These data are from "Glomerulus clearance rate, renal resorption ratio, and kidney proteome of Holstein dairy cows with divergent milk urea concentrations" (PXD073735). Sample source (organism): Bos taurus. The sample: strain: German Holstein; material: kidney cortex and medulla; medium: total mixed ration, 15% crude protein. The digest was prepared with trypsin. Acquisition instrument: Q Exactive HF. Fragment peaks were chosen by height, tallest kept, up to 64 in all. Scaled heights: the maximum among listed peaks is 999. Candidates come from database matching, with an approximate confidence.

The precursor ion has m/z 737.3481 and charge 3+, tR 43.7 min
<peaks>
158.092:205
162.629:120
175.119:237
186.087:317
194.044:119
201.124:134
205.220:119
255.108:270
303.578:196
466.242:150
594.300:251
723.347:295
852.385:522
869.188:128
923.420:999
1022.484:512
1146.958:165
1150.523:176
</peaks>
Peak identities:
- 158.09: a2
- 175.12: y1
- 186.09: b2
- 201.12: internal SL
- 255.11: b3-H2O
- 466.24: y3
- 594.30: y4
- 723.35: y5
- 852.39: y6
- 923.42: y7
- 1022.48: y8
Peptide matches:
  NASLASSNSDLQVAEEQYQR (90%)
Mods: none
Chemical formula: C90H144N28O37
Monoisotopic mass: 2209.0247 Da
Precursor error: -1.0 ppm
Bond coverage: 8 of 19
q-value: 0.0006
Organism: Bos taurus